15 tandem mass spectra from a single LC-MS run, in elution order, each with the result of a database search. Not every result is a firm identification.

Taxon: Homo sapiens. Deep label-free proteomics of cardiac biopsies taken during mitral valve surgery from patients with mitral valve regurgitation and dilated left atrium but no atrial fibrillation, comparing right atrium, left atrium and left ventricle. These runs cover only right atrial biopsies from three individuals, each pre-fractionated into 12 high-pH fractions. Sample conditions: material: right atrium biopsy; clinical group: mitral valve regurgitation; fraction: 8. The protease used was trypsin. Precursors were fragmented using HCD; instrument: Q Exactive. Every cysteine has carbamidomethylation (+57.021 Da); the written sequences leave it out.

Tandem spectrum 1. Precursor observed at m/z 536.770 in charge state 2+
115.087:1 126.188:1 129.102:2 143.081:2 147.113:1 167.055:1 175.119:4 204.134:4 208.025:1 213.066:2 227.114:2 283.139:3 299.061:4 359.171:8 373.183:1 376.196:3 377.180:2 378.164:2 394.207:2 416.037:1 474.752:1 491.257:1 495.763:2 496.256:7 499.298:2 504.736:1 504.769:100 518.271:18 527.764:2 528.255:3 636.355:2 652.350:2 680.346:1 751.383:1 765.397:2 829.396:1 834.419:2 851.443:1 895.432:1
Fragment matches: 504.769 precursor-CH4SO(2+), 175.119 y1, 528.255 precursor-NH3(2+), 376.196 b7(2+), 652.350 a6, 765.397 y7-CH4SO, 527.764 precursor-H2O(2+), 636.355 y6-CH4SO, 227.114 b2-NH3, 499.298 y5-CH4SO, 834.419 b8-CH4SO, 680.346 b6, 751.383 b7, 373.183 b3, 829.396 y7
Sequence: SREHGIAM[Oxidation]R, probability 90%

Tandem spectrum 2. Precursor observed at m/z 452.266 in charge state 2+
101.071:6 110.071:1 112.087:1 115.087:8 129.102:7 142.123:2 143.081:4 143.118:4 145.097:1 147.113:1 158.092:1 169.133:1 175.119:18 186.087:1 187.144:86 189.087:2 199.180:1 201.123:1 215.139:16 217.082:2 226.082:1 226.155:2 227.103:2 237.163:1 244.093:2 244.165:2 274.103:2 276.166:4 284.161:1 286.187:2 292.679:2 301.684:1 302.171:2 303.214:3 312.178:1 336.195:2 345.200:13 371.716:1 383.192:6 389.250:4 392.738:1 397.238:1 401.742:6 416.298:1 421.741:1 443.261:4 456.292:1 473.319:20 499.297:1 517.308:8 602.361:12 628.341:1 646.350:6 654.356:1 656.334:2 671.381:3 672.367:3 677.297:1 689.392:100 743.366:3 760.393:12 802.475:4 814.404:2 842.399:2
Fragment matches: 689.392 y6, 187.144 a2, 473.319 y4, 175.119 y1, 215.139 b2, 345.200 y6(2+), 602.361 y5, 401.742 y7(2+), 802.475 y7, 443.261 precursor-H2O(2+), 671.381 y6-H2O, 672.367 y6-NH3, 303.214 y2, 217.082 internal-SE, 189.087 internal-SE-CO, 292.679 y5-H2O(2+), 336.195 y6-H2O(2+), 274.103 internal-SEG, 302.171 b3, 286.187 y2-NH3, 301.684 y5(2+), 158.092 y1-NH3, 201.123 internal-LS, 237.163 y4(2+), 456.292 y4-NH3, 284.161 b3-H2O, 392.738 y7-H2O(2+), 112.087 imm R-NH3, 416.298 y3
Sequence: TLSEGIKR, probability 99%

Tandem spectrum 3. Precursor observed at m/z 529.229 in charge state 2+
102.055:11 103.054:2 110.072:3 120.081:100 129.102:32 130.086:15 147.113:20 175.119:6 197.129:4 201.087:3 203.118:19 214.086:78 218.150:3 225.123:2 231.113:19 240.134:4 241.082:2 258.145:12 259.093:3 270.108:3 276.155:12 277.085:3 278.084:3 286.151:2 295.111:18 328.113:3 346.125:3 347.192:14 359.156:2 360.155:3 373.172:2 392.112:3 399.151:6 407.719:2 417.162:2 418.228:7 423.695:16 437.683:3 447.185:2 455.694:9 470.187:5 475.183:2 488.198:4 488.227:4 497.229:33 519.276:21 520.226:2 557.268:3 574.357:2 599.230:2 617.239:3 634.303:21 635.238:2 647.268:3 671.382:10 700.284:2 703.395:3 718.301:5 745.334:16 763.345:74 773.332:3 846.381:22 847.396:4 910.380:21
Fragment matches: 120.081 imm F, 763.345 y7, 497.229 precursor-CH4SO(2+), 129.102 y1-H2O, 846.381 y8-CH4SO, 634.303 y6, 519.276 y5, 910.380 y8, 147.113 y1, 231.113 b2-CH4SO, 295.111 b2, 423.695 y8-CH4SO(2+), 745.334 y7-H2O, 130.086 y1-NH3, 347.192 y3, 276.155 y2, 258.145 y2-H2O, 102.055 imm E, 455.694 y8(2+), 418.228 y4, 718.301 b7-CH4SO, 392.112 internal-M[Oxidation]ED, 360.155 b3-CH4SO, 328.113 internal-EDT-H2O, 277.085 internal-M[Oxidation]E, 201.087 internal-AE, 346.125 internal-EDT, 647.268 b6-CH4SO, 475.183 b4-CH4SO, 417.162 internal-EDTA, 520.226 precursor-H2O(2+), 373.172 y7-H2O(2+), 359.156 internal-DTAA, 447.185 y8-NH3(2+)
Sequence: FM[Oxidation]EDTAAEK, probability 99%

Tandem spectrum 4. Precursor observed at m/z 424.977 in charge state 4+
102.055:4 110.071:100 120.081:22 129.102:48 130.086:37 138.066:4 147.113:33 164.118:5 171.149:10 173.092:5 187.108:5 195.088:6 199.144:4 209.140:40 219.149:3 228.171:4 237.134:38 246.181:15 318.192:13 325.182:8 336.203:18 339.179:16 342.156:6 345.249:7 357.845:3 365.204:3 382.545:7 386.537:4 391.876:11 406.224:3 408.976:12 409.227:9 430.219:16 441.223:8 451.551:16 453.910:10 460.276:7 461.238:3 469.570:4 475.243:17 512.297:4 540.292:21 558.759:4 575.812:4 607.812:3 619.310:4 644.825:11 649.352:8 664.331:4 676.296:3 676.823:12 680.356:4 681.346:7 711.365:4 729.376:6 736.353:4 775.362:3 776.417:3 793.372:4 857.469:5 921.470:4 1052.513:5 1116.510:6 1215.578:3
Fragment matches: 110.071 imm H, 129.102 y1-H2O, 209.140 a2, 237.134 b2, 130.086 y1-NH3, 147.113 y1, 120.081 imm F, 540.292 b5, 336.203 b3, 451.551 b12(3+), 339.179 b6(2+), 246.181 y2, 318.192 b3-H2O, 408.976 precursor-CH4SO(4+), 676.823 b12(2+), 171.149 internal-VV-CO, 409.227 precursor-CH4SO(4+)+i, 441.223 internal-VFGH, 649.352 y12-CH4SO(2+), 460.276 y4, 345.249 y3, 681.346 y12(2+), 729.376 y7-CH4SO, 342.156 internal-FGH, 195.088 internal-GH, 857.469 y8-CH4SO, 793.372 y7, 386.537 y10(3+), 102.055 imm E, 575.812 y11-CH4SO(2+), 921.470 y8, 199.144 internal-VV, 228.171 y2-H2O, 664.331 y6, 619.310 b11(2+), 512.297 a5, 607.812 y11(2+), 461.238 y8(2+), 776.417 b7, 775.362 y7-H2O
Sequence: HVVFGHVKEGM[Oxidation]DVVK, probability 99%

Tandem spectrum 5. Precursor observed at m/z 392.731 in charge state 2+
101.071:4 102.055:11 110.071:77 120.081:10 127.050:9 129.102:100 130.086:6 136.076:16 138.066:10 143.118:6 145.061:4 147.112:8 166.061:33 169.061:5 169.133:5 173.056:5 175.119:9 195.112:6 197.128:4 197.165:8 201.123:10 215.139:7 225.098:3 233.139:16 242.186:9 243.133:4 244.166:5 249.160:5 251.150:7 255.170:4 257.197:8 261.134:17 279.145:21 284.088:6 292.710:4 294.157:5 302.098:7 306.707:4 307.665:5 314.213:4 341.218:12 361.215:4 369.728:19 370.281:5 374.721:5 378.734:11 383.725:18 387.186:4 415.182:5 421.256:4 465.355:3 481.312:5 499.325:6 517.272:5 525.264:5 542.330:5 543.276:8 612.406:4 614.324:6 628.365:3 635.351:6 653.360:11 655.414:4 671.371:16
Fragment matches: 129.102 y1-H2O, 383.725 precursor-H2O(2+), 671.371 y6, 341.218 b3, 102.055 imm E, 653.360 y6-H2O, 147.112 y1, 130.086 y1-NH3, 244.166 y2, 101.071 imm Q
Sequence: LQVAEPK, probability 20% or KLSDPPK, probability 20% or LKSDPPK, probability 20%

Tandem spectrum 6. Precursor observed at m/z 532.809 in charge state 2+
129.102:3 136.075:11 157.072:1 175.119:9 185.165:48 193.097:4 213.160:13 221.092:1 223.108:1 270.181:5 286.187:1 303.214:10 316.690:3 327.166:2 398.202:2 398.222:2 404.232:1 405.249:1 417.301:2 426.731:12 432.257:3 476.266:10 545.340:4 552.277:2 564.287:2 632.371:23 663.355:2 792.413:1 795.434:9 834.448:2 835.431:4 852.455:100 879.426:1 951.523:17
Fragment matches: 852.455 y7, 185.165 a2, 632.371 y5, 951.523 y8, 213.160 b2, 426.731 y7(2+), 136.075 imm Y, 303.214 y2, 476.266 y8(2+), 175.119 y1, 795.434 y6, 270.181 b3, 835.431 y7-NH3, 193.097 internal-GY-CO, 545.340 y4, 432.257 y3, 316.690 y5(2+), 398.222 y6(2+), 834.448 y7-H2O, 286.187 y2-NH3, 221.092 internal-GY
Sequence: IVGYSIEKR, probability 99%

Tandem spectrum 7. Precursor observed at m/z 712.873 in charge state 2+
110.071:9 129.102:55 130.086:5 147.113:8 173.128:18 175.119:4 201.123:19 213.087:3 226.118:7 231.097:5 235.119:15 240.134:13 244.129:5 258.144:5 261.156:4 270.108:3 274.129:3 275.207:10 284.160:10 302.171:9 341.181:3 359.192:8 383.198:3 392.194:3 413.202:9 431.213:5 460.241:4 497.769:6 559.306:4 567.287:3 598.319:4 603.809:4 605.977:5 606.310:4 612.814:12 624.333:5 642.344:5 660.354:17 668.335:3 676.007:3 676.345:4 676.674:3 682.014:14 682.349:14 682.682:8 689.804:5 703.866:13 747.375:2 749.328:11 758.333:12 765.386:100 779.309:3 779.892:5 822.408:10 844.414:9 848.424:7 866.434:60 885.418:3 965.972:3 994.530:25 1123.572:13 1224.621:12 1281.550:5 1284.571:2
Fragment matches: 765.386 y7, 866.434 y8, 994.530 y9, 201.123 b2, 173.128 a2, 660.354 b6, 240.134 internal-EK-H2O, 1123.572 y10, 703.866 precursor-H2O(2+), 612.814 y11(2+), 1224.621 y11, 284.160 b3-H2O, 302.171 b3, 413.202 b4-H2O, 359.192 internal-TEK, 848.424 y8-H2O, 497.769 y9(2+), 258.144 internal-EK, 231.097 internal-TE, 642.344 b6-H2O, 431.213 b4, 460.241 internal-TEKT, 603.809 y11-H2O(2+), 175.119 y1, 559.306 b5, 341.181 internal-TEK-H2O, 567.287 y5, 668.335 y6, 383.198 y7(2+), 392.194 y3-NH3, 213.087 internal-TE-H2O, 747.375 y7-H2O
Sequence: SLTEKTPTGTFSR, probability 99%

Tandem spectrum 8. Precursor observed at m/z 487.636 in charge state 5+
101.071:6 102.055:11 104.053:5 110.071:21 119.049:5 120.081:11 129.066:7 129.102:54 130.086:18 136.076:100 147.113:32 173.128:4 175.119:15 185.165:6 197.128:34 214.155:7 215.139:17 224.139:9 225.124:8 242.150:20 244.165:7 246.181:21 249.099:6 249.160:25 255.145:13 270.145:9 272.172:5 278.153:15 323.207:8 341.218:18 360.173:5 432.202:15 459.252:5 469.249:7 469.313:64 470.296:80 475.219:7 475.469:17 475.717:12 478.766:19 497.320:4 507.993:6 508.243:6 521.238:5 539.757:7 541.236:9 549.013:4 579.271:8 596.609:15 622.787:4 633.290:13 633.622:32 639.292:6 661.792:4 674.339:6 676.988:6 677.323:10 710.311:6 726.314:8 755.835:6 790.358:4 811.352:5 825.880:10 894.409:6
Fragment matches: 136.076 imm Y, 129.102 y1-H2O, 147.113 y1, 110.071 imm H, 130.086 y1-NH3, 215.139 a2, 278.153 y2, 596.609 y14(3+), 102.055 a1, 677.323 y16(3+)+i, 825.880 y13(2+), 726.314 y11(2+), 225.124 b2-H2O, 539.757 y8(2+), 101.071 imm Q, 894.409 y14(2+), 639.292 y15(3+), 676.988 y16(3+), 104.053 imm M, 521.238 y4, 360.173 y8(3+), 661.792 y10(2+), 790.358 y12(2+)
Sequence: ELYIQHAKEDETRYHNEMK, probability 99%

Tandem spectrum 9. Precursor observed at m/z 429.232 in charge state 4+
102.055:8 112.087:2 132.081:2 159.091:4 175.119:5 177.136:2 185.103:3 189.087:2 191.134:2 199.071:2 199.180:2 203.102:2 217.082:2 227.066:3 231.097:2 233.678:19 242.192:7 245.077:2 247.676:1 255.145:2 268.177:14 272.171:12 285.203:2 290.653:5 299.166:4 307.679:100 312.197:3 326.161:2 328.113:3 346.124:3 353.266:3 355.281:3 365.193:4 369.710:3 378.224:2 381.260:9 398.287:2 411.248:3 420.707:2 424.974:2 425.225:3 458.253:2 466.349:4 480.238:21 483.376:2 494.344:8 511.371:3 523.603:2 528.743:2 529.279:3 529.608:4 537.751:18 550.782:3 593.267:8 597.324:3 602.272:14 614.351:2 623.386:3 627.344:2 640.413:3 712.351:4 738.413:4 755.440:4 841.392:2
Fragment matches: 307.679 y4(2+), 480.238 y7(2+), 537.751 y8(2+), 268.177 b2-NH3, 602.272 y9(2+), 272.171 y2, 381.260 b3-NH3, 593.267 y9-H2O(2+), 494.344 b4-NH3, 102.055 imm E, 175.119 y1, 365.193 y5(2+), 738.413 b6-NH3, 755.440 b6, 159.091 imm W, 712.351 y5-NH3, 299.166 y4-NH3(2+), 640.413 b5, 597.324 y4-NH3, 623.386 b5-NH3, 411.248 y3-NH3, 529.279 y12(3+), 369.710 b6-NH3(2+), 550.782 b9(2+), 312.197 b5-NH3(2+), 328.113 internal-EDT-H2O, 511.371 b4, 227.066 internal-ED-H2O, 346.124 internal-EDT, 425.225 precursor-NH3(4+)+i, 245.077 internal-ED, 217.082 internal-DT, 189.087 internal-DT-CO, 231.097 internal-TE, 199.071 internal-DT-H2O, 614.351 y4, 528.743 y8-H2O(2+), 112.087 imm R-NH3, 191.134 b3-NH3(2+), 483.376 a4, 398.287 b3, 203.102 internal-TE-CO, 255.145 y2-NH3, 378.224 b6(2+), 424.974 precursor-NH3(4+), 841.392 y6-NH3, 420.707 y6-H2O(2+), 285.203 b2, 247.676 b4-NH3(2+)
Sequence: KRLIEDTEDWRPR, probability 99%

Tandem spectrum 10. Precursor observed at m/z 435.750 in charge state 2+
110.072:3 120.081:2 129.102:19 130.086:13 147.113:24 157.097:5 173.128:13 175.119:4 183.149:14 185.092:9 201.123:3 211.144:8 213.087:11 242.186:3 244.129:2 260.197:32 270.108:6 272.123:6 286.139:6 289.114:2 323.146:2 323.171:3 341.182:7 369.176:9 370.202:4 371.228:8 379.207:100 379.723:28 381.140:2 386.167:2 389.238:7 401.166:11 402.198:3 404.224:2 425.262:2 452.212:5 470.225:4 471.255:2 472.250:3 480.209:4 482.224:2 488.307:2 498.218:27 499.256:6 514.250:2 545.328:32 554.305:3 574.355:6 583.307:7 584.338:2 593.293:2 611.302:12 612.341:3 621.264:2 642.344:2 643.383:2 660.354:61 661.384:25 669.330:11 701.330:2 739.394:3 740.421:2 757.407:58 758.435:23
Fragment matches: 379.207 y7(2+), 660.354 y6, 757.407 y7, 545.328 y5, 260.197 y2, 498.218 internal-PDGVE, 147.113 y1, 129.102 y1-H2O, 183.149 a2, 130.086 y1-NH3, 611.302 b6, 401.166 internal-DGVE, 213.087 internal-PD, 369.176 internal-PDGV, 185.092 internal-PD-CO, 371.228 y3-H2O, 211.144 b2, 389.238 y3, 583.307 a6, 272.123 internal-DGV, 270.108 internal-PDG, 286.139 internal-GVE, 157.097 internal-GV, 370.202 y7-H2O(2+), 242.186 y2-H2O, 739.394 y7-H2O, 642.344 y6-H2O, 488.307 y4, 593.293 b6-H2O
Sequence: LPDGVEIK, probability 99%

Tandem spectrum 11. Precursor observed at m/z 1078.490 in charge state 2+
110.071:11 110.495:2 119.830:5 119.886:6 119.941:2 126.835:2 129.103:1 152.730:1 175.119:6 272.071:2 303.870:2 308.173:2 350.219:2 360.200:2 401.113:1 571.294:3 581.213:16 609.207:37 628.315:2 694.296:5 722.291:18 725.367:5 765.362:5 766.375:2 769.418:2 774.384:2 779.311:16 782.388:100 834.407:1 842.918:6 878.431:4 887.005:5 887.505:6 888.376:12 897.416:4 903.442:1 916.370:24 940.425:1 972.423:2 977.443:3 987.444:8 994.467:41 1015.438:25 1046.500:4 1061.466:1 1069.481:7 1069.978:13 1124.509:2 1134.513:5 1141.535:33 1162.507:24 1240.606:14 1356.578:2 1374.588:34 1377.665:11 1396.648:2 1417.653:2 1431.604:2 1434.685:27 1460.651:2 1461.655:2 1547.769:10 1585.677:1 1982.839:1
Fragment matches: 782.388 y8, 994.467 y10, 609.207 b5, 1374.588 b12, 1141.535 y11, 1434.685 y14, 1015.438 b9, 916.370 b8, 1162.507 b10, 722.291 b6, 779.311 b7, 581.213 a5, 1240.606 y12, 1069.978 precursor-NH3(2+), 888.376 a8, 110.071 imm H, 1377.665 y13, 1547.769 y15, 987.444 a9, 1069.481 precursor-H2O(2+), 175.119 y1, 842.918 y16(2+), 765.362 y8-NH3, 725.367 y7, 1134.513 a10, 694.296 a6, 878.431 y17(2+), 897.416 y9, 571.294 y5, 977.443 y10-NH3, 774.384 y15(2+), 1431.604 b13, 360.200 y3, 1124.509 y11-NH3, 1417.653 y14-NH3, 308.173 internal-HLG, 628.315 y6, 272.071 b2, 1356.578 b12-H2O, 401.113 b3, 834.407 y16-NH3(2+), 1585.677 b15
Sequence: [Gln->pyro-Glu]-QCEAHLGHVFPDGPGPNGQR, probability 99%

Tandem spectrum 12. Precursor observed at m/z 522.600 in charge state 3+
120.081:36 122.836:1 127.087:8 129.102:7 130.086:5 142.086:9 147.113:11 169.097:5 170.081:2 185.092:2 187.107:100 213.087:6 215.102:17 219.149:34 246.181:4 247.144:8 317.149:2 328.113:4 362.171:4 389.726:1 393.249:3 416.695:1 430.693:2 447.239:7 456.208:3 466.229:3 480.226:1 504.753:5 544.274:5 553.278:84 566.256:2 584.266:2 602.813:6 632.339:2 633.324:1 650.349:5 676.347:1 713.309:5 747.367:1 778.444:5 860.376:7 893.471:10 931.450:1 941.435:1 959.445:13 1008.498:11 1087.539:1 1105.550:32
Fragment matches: 187.107 a2, 553.278 y9(2+), 120.081 imm F, 219.149 internal-VF-CO, 1105.550 y9, 215.102 b2, 147.113 y1, 1008.498 y8, 893.471 y7, 247.144 internal-VF, 447.239 y7(2+), 129.102 y1-H2O, 602.813 y10(2+), 213.087 internal-PD, 778.444 y6, 130.086 y1-NH3, 650.349 y5, 504.753 y8(2+), 544.274 y9-H2O(2+), 713.309 internal-PDDKQE, 362.171 b3, 328.113 internal-PDD, 246.181 y2, 456.208 internal-PDDK, 393.249 y3, 185.092 internal-PD-CO, 584.266 internal-PDDKQ, 632.339 y5-H2O, 633.324 y5-NH3, 676.347 y11(2+), 1087.539 y9-H2O, 389.726 y6(2+)
Sequence: DVFVPDDKQEFVK, probability 99%

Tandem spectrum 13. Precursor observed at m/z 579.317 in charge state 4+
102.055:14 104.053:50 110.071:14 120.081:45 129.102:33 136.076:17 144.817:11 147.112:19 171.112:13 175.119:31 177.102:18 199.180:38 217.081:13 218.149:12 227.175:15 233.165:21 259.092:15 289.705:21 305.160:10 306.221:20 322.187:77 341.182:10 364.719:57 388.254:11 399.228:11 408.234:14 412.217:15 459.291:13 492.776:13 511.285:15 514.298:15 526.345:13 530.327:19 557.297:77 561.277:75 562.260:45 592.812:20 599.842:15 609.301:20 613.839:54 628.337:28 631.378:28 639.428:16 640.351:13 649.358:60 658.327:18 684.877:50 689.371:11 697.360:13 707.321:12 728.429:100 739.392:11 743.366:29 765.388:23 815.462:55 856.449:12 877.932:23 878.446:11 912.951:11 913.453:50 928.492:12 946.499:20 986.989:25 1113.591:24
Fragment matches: 728.429 y8, 557.297 b10(2+), 649.358 b12(2+), 364.719 y8(2+), 815.462 y9, 613.839 b11(2+), 104.053 imm M, 684.877 b13(2+), 199.180 internal-IL-CO, 129.102 y1-H2O, 631.378 y7, 1113.591 b10, 946.499 y10, 530.327 y6, 147.112 y1, 639.428 b6, 259.092 internal-EE, 227.175 internal-IL, 511.285 internal-PTAAAV, 412.217 internal-PTAAA, 102.055 imm E, 408.234 y9(2+), 171.112 internal-AV, 640.351 b12-H2O(2+), 526.345 b5, 492.776 b9(2+), 217.081 internal-SE, 459.291 y5, 218.149 y2, 388.254 y4, 399.228 y9-H2O(2+), 341.182 internal-PTAA
Sequence: RKGAILSEEELAAMSPTAAAVAK, probability 99%

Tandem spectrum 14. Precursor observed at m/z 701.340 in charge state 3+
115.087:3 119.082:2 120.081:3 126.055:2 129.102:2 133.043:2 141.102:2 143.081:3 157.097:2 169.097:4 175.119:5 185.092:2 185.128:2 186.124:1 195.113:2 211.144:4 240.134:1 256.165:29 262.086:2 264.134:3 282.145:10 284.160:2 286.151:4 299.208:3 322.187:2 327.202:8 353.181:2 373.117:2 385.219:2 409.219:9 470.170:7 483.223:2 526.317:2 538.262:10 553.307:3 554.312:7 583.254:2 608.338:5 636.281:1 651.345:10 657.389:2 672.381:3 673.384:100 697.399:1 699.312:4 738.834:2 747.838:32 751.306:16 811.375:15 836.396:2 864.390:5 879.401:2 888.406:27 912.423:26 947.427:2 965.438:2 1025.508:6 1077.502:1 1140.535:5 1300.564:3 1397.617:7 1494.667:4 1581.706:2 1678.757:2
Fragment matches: 747.838 y12(2+), 256.165 b3, 888.406 y15(2+), 912.423 y7, 811.375 y6, 651.345 y5, 282.145 internal-PPS, 538.262 y4, 409.219 y3, 327.202 b4, 470.170 internal-PPCD, 1397.617 y11, 1025.508 y8, 1140.535 y9, 608.338 b7, 175.119 y1, 699.312 y11(2+), 1494.667 y12, 169.097 internal-AP, 264.134 internal-PPS-H2O, 143.081 b2, 1300.564 y10, 299.208 a4, 120.081 imm F, 115.087 a2, 195.113 internal-PP, 133.043 imm C(cam), 583.254 internal-PPCDI, 157.097 internal-PS-CO, 141.102 internal-AP-CO, 185.128 internal-AI, 185.092 internal-PS, 738.834 y12-H2O(2+), 1581.706 y13, 373.117 internal-PCD, 353.181 internal-APPS, 322.187 y2, 879.401 y15-H2O(2+), 1678.757 y14, 262.086 internal-TC, 1077.502 b11, 636.281 internal-PPSPPC
Sequence: AAIAPPSPPCDITCLESFR, probability 99%

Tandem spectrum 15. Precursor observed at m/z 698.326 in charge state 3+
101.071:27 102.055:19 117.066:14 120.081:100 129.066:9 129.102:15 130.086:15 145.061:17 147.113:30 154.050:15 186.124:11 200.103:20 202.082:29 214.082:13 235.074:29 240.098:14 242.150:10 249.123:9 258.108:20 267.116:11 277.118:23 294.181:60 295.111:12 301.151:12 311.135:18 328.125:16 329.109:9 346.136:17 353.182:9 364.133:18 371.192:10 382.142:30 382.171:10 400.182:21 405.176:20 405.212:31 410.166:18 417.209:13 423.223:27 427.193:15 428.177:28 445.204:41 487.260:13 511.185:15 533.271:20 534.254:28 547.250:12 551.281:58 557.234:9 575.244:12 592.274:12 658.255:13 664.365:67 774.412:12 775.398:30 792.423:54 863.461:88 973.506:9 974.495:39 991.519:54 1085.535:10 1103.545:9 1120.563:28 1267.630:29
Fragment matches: 120.081 imm F, 863.461 y7, 664.365 y5, 294.181 y2, 551.281 y4, 792.423 y6, 991.519 y8, 445.204 b5, 974.495 y8-NH3, 405.212 y3-H2O, 147.113 y1, 382.142 internal-FSM[Oxidation], 775.398 y6-NH3, 235.074 internal-SM[Oxidation], 1267.630 y10, 202.082 internal-SN, 534.254 y4-NH3, 428.177 b5-NH3, 1120.563 y9, 101.071 imm Q, 423.223 y3, 277.118 internal-FE, 200.103 internal-QA, 258.108 internal-EQ, 533.271 y4-H2O, 405.176 internal-FEQ, 102.055 imm E, 364.133 internal-FSM[Oxidation]-H2O, 346.136 b4, 145.061 b2, 328.125 b4-H2O, 130.086 y1-NH3, 427.193 b5-H2O, 129.102 y1-H2O, 511.185 internal-SM[Oxidation]FE, 240.098 internal-EQ-H2O, 117.066 a2, 417.209 a5, 214.082 b3-H2O, 487.260 y8-H2O(2+), 592.274 b6, 301.151 internal-SNV, 295.111 internal-M[Oxidation]F, 774.412 y6-H2O, 575.244 b6-NH3, 267.116 internal-M[Oxidation]F-CO, 242.150 internal-QI, 371.192 internal-IQE, 329.109 b4-NH3, 249.123 internal-FE-CO, 1103.545 y9-NH3, 973.506 y8-H2O, 353.182 internal-IQE-H2O
Sequence: GSSNVFSM[Oxidation]FEQAQIQEFK, probability 99%